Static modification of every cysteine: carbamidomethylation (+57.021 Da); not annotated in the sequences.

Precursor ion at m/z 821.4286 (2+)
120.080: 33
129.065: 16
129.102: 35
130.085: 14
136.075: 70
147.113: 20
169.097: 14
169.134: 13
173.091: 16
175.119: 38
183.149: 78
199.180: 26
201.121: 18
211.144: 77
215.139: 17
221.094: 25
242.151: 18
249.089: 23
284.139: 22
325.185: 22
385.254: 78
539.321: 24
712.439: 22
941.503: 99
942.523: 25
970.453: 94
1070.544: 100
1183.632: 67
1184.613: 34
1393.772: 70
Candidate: M[Oxidation]TPLIEGGDVVEPLR
Confidence: 99%
Alternatives: none
Molecular formula: C71H120N18O24S
Calculated monoisotopic mass: 1640.8444 Da
Precursor error: -1.0 ppm
Intensity explained: 56%
Bonds covered: 7 of 14
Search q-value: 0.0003
Measured neutral mass: 1640.843 Da
Stretches of unproven order: M1-T2, P3-L4, G7-D9, V10-E12, P13-L14
Peak identities:
1070.544,y10
941.503,y9
183.149,int PL-CO
385.254,y3
211.144,int PL
1393.772,y13
1183.632,y11
175.119,y1
221.094,a2
249.089,b2
712.439,y6

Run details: Protease: trypsin. Acquisition instrument: Q Exactive.